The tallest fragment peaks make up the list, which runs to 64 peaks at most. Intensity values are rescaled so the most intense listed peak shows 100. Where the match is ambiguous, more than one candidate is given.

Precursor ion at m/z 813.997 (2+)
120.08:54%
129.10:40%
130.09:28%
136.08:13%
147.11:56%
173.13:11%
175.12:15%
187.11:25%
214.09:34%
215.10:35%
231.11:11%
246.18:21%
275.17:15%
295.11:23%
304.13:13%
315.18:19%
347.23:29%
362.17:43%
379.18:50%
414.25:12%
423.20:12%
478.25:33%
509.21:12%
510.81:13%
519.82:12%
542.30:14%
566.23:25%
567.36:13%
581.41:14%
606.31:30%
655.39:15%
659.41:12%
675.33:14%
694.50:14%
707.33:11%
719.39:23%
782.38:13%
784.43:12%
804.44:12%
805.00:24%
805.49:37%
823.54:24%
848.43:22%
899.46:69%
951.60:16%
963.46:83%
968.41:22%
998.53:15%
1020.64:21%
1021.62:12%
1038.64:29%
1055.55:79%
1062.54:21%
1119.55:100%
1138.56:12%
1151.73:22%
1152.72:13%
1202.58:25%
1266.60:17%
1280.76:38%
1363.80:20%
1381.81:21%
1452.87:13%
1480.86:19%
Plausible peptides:
- RLIVVLEGASLETVK [0.99]
Calculated mass: 1625.9716 Da
Intensity explained: 34%
Backbone bonds with an ion: 9 of 14
Species: Homo sapiens
Precursor neutral mass: 1625.979 Da
Order not shown by the fragments: R1-V5, G8-A9
What each peak is:
y1 +K	147.11
y2 +V	246.18
y3 +T	347.23
y8	804.44
b5	581.41
b6 +L	694.50
b7 +E	823.54
b9 +GA	951.60
b10 +S	1038.64
b10^2	519.82
b11 +L	1151.73
b12 +E	1280.76
b13 +T	1381.81
b14 +V	1480.86
y1-H2O	129.10
y1-NH3	130.09
y14-H2O	1452.87
b10-H2O	1020.64
b10-NH3	1021.62
b10-H2O^2	510.81
b11-H2O^2	567.36
b13-H2O	1363.80
precursor-H2O^2	805.00
precursor-NH3^2	805.49

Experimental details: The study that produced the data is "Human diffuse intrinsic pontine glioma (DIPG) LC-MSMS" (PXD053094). The biological material was derived from Homo sapiens. Sample details: material: anti-Flag immunoprecipitate from whole-cell lysate; extract: Flag affinity pull-down, SDS-PAGE gel bands. Proteins were cut into peptides with trypsin. Acquisition details: instrument Q Exactive HF, fragmentation HCD.